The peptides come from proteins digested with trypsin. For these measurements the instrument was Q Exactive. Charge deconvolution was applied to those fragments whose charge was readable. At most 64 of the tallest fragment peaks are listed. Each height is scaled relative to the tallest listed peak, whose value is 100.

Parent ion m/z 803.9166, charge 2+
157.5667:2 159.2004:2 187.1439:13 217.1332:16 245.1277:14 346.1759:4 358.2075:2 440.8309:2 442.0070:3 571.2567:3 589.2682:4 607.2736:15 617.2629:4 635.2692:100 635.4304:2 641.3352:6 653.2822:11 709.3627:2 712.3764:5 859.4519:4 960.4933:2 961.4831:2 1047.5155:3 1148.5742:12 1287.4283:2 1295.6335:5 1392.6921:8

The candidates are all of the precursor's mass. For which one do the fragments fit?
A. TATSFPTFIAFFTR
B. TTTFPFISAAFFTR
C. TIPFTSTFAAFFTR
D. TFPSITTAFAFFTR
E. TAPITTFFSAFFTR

C (TIPFTSTFAAFFTR). b and y ions matched to peaks: 1 for A, 2 for B, 8 for C, 4 for D and 1 for E.

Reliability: almost certain, 99%
Interpreted peaks: 187.14 -> a2, 346.18 -> int(PFT), 641.34 -> y5, 712.38 -> y6, 859.45 -> y7, 960.49 -> y8, 1047.52 -> y9, 1148.57 -> y10, 1295.63 -> y11, 1392.69 -> y12